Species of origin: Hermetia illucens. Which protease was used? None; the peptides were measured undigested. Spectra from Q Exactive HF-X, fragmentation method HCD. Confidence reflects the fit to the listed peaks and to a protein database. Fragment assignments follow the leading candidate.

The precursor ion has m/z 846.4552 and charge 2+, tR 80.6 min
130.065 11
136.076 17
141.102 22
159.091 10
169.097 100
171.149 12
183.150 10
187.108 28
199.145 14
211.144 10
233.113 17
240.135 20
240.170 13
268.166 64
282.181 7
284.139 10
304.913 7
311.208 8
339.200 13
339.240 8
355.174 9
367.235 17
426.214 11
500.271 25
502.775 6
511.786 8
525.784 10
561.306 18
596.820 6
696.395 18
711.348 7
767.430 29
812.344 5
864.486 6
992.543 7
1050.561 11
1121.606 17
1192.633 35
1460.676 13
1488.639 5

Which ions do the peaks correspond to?
169.097 -> b2, 268.166 -> internal PAV, 1192.633 -> b12, 767.430 -> b8, 500.271 -> y5, 141.102 -> a2, 240.135 -> internal AAP, 233.113 -> y2, 1121.606 -> b11, 367.235 -> internal PAVV, 199.145 -> internal VV, 339.200 -> internal APAV, 171.149 -> internal VV-CO, 1050.561 -> b10, 426.214 -> internal PWAA, 183.150 -> internal PL-CO, 159.091 -> imm. W, 284.139 -> internal PW, 211.144 -> internal PL, 355.174 -> internal PWA, 282.181 -> b3, 864.486 -> b9

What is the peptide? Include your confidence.
APLSLGLDPWAAPAVVD
Estimated probability: 99%
Other possibilities: none

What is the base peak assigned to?
m/z 169.097 is b2: the first 2 residues (AP), charge 1+.

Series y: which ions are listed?
y2 and y5.

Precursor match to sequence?
theoretical_mz=846.4538; error=+1.7 ppm.